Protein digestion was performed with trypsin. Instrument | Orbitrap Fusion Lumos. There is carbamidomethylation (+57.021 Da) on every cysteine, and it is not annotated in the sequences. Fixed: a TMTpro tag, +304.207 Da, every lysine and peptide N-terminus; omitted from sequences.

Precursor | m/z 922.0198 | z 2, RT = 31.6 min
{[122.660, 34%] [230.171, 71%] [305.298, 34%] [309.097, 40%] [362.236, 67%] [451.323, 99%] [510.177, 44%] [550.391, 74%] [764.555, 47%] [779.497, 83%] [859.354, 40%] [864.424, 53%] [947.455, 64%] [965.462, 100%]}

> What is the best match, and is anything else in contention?
GLNCDTVTQVK
Probability correct: 99%
Lower-ranked matches: n/a

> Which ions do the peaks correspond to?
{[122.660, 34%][?] [230.171, 71%][?] [305.298, 34%][?] [309.097, 40%][?] [362.236, 67%][b1] [451.323, 99%][y1] [510.177, 44%][?] [550.391, 74%][y2] [764.555, 47%][?] [779.497, 83%][y4] [859.354, 40%][?] [864.424, 53%][b5] [947.455, 64%][b6-H2O] [965.462, 100%][b6]}

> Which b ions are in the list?
b1, b5 and b6.

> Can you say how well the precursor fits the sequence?
The calculated m/z equals 922.0156; accordingly, the error equals +4.6 ppm.

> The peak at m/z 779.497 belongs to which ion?
The peak at m/z 779.497 is y4: the last 4 residues (TQVK), charge 1+.